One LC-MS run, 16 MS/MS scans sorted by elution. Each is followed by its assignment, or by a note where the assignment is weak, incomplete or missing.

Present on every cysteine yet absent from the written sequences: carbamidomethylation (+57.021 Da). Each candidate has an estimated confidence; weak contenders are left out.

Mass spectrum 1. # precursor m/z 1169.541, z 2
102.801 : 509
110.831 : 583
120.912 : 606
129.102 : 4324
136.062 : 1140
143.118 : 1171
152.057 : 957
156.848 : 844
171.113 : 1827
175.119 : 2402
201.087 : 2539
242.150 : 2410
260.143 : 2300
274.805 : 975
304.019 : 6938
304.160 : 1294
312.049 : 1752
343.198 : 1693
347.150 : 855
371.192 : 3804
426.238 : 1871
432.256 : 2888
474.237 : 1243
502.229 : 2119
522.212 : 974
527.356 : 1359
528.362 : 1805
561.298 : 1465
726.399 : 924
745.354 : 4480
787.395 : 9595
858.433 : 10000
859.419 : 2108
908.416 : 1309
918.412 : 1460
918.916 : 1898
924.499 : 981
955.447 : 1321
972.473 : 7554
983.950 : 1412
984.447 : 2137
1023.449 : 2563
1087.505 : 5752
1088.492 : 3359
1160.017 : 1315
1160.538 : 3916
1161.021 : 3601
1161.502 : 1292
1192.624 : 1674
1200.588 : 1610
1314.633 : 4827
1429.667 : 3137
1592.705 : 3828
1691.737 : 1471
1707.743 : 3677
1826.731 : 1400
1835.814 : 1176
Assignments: -
Interpretation: unidentified
Precursor neutral mass: 2337.067 Da

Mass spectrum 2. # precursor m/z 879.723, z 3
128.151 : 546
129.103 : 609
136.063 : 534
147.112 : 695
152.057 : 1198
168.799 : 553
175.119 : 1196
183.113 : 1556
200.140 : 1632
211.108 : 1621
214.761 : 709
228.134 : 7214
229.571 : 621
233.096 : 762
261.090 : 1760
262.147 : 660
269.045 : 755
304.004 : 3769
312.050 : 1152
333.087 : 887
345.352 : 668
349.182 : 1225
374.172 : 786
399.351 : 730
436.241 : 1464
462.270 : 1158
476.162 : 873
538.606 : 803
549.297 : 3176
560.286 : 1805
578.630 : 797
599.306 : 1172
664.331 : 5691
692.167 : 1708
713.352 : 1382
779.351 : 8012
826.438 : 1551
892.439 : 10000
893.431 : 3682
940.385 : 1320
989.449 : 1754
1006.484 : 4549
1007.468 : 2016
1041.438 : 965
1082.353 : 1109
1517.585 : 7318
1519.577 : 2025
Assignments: -
Interpretation: not identified
Precursor neutral mass: 2636.147 Da

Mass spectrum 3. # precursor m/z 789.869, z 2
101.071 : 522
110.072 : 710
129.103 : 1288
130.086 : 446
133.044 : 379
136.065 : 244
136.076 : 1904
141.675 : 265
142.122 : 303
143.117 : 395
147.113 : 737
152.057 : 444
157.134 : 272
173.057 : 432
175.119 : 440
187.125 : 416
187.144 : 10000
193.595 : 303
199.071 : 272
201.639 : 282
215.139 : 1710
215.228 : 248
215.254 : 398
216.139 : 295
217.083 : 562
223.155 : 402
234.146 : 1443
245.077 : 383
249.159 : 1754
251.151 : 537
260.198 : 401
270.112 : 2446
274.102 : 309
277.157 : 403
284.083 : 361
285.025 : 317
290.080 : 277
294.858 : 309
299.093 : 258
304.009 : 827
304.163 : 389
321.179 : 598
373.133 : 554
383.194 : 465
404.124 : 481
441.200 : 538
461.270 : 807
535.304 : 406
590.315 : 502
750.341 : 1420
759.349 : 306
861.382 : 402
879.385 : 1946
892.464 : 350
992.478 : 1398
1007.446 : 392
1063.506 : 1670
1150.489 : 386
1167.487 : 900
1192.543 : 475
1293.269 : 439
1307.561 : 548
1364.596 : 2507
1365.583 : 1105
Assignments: -
Interpretation: unknown
Precursor neutral mass: 1577.723 Da

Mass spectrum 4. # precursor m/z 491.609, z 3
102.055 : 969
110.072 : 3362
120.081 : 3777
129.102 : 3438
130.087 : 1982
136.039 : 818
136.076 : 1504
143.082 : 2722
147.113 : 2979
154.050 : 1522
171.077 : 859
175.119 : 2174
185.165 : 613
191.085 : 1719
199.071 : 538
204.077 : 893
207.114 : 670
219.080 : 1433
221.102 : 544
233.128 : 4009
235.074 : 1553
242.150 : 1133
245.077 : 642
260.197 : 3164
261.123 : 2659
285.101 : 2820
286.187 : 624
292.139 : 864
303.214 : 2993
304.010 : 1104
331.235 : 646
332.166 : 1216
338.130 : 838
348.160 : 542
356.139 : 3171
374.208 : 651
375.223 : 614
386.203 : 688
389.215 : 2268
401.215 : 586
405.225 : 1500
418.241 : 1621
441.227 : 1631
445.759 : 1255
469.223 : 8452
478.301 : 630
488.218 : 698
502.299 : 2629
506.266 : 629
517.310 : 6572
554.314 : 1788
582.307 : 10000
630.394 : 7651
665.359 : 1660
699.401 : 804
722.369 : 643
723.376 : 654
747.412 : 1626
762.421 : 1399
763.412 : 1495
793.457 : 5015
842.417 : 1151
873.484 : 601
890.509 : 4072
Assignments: -
Interpretation: no reliable match
Precursor neutral mass: 1471.805 Da

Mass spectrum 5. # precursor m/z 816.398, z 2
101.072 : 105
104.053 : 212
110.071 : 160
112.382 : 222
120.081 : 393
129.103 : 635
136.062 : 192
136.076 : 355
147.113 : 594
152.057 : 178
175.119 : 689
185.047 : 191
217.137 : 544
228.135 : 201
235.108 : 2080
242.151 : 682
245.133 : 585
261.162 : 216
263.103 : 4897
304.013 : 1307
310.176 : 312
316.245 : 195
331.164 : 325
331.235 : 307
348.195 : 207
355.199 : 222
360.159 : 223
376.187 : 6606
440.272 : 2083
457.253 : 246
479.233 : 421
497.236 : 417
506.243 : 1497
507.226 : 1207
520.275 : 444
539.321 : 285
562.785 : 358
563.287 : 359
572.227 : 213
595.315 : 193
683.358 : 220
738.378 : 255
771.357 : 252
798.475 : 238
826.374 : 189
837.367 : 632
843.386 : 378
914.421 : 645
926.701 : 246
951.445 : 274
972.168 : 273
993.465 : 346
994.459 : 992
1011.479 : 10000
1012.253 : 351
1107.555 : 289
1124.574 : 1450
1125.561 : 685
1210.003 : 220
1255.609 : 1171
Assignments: -
Interpretation: no confident match
Precursor neutral mass: 1630.781 Da

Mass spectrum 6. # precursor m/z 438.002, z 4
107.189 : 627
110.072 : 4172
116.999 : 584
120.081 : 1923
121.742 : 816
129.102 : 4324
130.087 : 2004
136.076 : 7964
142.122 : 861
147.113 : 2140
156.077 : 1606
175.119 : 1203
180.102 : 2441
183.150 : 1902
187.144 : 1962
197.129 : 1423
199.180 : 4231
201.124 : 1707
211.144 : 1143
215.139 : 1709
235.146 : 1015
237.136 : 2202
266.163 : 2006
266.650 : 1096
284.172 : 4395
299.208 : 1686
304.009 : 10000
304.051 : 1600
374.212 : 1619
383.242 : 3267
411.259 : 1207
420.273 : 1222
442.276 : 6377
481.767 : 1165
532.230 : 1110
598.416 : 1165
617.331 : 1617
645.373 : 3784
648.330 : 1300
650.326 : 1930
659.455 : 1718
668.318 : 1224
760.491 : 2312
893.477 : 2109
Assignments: -
Interpretation: none found
Precursor neutral mass: 1747.979 Da

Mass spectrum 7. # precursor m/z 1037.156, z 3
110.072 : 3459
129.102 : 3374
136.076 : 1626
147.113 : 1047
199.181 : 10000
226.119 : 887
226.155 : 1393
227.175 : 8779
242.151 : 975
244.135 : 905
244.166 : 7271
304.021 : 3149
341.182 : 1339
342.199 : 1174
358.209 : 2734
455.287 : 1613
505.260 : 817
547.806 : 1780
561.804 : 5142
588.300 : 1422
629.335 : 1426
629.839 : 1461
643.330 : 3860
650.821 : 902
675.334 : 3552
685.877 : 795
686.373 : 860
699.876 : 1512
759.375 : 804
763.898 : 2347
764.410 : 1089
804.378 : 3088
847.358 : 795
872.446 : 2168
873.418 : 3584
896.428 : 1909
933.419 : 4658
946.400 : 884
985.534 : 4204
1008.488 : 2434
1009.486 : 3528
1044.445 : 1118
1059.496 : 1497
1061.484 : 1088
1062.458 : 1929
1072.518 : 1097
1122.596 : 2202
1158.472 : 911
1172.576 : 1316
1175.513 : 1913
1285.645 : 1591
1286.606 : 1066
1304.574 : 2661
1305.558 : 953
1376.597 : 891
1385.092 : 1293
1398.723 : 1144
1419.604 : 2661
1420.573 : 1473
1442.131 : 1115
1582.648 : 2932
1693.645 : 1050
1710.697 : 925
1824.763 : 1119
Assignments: -
Interpretation: not identified
Precursor neutral mass: 3108.446 Da

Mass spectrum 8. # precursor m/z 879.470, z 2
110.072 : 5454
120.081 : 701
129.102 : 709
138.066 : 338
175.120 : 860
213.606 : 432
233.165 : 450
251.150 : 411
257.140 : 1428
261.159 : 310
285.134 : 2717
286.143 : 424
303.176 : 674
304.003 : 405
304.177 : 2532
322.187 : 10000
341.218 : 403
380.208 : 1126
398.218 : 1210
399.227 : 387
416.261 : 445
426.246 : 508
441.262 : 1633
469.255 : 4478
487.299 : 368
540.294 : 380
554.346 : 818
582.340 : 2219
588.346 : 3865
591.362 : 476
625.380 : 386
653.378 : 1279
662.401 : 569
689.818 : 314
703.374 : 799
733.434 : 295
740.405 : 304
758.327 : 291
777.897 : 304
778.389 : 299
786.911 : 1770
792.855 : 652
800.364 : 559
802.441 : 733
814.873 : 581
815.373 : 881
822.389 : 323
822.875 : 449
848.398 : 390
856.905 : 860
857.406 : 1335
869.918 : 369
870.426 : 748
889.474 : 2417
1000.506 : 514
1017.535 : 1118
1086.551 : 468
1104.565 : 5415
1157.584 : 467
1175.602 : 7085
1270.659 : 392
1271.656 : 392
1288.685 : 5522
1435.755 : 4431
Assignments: -
Interpretation: no reliable match
Precursor neutral mass: 1756.925 Da

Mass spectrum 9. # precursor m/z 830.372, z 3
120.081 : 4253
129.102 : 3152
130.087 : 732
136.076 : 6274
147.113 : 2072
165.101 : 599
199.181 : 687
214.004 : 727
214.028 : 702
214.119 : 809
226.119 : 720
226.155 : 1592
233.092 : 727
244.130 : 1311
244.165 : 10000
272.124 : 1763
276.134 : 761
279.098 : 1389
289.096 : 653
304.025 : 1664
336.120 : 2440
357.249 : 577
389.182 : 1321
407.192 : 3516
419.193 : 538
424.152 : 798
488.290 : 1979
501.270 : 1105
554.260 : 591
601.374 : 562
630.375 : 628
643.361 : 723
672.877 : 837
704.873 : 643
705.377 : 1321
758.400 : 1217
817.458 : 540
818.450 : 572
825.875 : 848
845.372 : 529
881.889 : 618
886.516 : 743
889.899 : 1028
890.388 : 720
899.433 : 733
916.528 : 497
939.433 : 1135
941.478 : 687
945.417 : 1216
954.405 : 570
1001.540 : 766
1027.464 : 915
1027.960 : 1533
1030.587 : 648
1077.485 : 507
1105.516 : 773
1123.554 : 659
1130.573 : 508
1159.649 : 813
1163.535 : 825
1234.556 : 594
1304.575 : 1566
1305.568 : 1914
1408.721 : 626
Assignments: -
Interpretation: none found
Precursor neutral mass: 2488.094 Da

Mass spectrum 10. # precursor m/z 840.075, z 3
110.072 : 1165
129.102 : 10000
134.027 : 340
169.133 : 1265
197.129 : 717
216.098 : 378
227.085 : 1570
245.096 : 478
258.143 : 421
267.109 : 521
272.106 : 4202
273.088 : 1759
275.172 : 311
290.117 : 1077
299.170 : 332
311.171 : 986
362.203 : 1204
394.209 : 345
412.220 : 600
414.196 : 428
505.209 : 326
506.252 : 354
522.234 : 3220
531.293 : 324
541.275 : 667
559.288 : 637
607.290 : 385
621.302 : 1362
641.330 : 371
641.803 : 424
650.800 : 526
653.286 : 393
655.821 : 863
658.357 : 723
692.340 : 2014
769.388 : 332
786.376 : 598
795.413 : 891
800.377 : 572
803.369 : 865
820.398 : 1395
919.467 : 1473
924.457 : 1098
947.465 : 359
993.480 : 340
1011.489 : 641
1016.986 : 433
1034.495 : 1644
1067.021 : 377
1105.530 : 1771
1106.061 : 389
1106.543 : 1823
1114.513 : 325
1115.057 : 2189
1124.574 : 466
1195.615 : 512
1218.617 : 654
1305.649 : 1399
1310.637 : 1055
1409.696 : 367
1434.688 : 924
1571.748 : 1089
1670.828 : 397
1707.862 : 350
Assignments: -
Interpretation: unassigned
Precursor neutral mass: 2517.203 Da

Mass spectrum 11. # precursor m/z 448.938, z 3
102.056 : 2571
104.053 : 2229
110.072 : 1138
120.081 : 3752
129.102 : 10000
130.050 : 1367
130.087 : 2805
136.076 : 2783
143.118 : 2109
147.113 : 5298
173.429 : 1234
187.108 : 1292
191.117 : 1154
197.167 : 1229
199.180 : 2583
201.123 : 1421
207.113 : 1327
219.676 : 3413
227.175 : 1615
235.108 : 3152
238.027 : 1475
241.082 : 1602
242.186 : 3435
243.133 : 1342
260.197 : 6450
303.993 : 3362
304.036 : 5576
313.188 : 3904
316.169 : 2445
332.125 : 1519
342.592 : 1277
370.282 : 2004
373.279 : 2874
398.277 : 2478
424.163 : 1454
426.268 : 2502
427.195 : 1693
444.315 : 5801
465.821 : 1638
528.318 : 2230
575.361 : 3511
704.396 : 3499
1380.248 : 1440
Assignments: 102.056: Imm-E | 104.053: Imm-M | 129.102: y1-H2O | 130.087: y1-NH3 | 147.113: y1 | 242.186: b2 | 260.197: y2 | 316.169: int. MAL | 332.125: int. EMA | 370.282: a4 | 373.279: y3 | 398.277: b4 | 444.315: y4 | 575.361: y5 | 704.396: y6
Interpretation: LKGVLEEMALIK selected as M+1 (confidence 0.90)
Mods: none
Cleavages seen: 8 of 11
Precursor neutral mass: 1343.792 Da (M+1 peak)

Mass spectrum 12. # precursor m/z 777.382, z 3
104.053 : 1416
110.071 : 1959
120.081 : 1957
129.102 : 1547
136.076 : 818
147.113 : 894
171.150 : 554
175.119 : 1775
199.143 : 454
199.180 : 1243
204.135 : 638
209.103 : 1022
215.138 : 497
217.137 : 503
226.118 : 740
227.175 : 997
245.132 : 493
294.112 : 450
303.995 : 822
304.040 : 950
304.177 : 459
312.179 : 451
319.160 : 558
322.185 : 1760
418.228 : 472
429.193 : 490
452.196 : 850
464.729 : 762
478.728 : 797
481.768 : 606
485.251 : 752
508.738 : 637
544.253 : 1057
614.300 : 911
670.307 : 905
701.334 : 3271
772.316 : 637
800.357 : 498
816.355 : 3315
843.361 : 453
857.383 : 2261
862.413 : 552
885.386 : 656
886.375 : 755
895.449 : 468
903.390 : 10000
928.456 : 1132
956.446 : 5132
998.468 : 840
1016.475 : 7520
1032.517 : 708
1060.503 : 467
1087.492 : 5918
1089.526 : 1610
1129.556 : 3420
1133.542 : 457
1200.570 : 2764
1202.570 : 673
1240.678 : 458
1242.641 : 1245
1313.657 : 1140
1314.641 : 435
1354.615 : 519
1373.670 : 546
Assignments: -
Interpretation: unknown
Precursor neutral mass: 2329.124 Da
A peptide near this m/z would explain some peaks: LAHYGEEGVMLLLSDSTNSHR [z=3] - 175.119: y1 | 312.179: y2 | 322.185: b3 | 485.251: b4 | 614.300: y5 | 701.334: y6 | 800.357: b7 | 816.355: y7 | 857.383: b8 | 903.390: y8 | 956.446: b9 | 1016.475: y9 | 1087.492: b10 | 1129.556: y10 | 1200.570: b11 | 1242.641: y11 | 1313.657: b12

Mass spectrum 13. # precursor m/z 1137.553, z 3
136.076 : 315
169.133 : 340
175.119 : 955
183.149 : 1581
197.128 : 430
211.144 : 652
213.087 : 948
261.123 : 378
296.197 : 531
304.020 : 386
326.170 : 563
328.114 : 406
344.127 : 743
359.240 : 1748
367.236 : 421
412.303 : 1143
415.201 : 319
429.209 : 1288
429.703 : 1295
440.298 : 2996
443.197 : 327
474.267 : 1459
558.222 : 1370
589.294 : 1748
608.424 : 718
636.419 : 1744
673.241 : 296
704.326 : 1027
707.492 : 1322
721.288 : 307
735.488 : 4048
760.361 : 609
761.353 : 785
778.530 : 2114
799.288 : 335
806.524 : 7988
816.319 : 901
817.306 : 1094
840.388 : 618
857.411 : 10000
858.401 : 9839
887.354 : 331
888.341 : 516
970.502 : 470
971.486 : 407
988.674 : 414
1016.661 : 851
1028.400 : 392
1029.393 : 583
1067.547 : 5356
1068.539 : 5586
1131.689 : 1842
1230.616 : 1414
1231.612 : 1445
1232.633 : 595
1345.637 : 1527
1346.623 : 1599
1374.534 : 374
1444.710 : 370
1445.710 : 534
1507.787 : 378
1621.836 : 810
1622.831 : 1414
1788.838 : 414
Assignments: -
Interpretation: unassigned
Precursor neutral mass: 3409.637 Da

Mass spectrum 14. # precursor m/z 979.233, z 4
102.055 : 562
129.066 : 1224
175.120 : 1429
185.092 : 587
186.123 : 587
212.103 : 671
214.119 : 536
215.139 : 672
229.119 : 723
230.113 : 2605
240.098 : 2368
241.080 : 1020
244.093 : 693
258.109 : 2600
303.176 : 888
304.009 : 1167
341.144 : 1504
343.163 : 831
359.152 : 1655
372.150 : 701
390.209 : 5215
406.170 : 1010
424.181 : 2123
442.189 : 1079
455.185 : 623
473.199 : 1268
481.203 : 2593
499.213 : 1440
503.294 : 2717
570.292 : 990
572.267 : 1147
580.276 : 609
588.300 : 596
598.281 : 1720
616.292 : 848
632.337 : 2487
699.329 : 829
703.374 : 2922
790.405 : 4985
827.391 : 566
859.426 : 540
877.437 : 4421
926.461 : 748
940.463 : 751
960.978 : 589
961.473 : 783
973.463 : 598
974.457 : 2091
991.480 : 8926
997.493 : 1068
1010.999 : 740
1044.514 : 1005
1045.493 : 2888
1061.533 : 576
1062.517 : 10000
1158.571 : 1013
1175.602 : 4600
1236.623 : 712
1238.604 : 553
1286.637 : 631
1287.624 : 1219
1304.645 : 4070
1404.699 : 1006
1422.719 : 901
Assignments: -
Interpretation: no confident match
Precursor neutral mass: 3912.903 Da

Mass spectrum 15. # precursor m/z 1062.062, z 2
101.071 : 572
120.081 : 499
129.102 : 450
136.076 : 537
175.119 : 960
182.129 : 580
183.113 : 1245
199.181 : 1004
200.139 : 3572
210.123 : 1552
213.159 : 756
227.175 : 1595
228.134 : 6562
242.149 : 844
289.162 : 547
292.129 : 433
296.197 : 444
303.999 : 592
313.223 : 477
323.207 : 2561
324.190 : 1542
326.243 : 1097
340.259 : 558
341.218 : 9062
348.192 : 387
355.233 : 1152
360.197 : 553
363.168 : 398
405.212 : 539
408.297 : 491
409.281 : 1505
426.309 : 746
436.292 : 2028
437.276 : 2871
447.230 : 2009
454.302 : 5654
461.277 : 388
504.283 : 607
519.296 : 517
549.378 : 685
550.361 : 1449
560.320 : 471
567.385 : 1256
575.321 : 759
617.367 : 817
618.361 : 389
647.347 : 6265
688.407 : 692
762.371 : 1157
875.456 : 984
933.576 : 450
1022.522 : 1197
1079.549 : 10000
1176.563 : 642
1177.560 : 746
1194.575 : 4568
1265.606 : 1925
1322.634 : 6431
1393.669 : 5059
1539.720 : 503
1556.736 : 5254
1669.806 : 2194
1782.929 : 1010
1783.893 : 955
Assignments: -
Interpretation: no confident match
Precursor neutral mass: 2122.109 Da

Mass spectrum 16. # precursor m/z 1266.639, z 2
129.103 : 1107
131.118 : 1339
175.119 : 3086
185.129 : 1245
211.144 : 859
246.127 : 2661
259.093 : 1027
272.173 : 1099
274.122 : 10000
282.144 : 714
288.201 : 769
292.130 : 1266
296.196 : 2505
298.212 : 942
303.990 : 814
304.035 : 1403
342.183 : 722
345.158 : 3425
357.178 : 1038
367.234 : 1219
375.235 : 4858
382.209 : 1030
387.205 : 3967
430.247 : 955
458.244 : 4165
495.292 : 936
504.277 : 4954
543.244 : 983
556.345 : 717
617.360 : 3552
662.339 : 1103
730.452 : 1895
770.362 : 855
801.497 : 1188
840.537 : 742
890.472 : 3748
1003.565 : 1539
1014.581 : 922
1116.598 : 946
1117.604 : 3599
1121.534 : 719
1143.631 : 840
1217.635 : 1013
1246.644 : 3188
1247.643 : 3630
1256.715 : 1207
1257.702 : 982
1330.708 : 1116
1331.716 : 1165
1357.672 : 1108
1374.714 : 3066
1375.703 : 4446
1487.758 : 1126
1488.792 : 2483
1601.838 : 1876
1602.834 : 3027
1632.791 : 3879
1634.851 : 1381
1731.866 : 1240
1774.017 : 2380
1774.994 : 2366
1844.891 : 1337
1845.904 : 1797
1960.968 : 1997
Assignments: 175.119: y1 | 272.173: y2 | 770.362: b7-NH3 | 801.497: y7 | 1632.791: y14
Interpretation: LEYPLGNIPQDFNDDGVLFIPR (confidence 0.60)
Precursor neutral mass: 2531.263 Da

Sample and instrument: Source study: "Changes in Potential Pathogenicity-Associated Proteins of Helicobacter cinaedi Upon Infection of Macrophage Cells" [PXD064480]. The sample derives from Helicobacter cinaedi CCUG 18818 = ATCC BAA-847. Conditions of this sample: strain: ATCC BAA-847. For digestion, trypsin was used. Instrument: Q Exactive HF.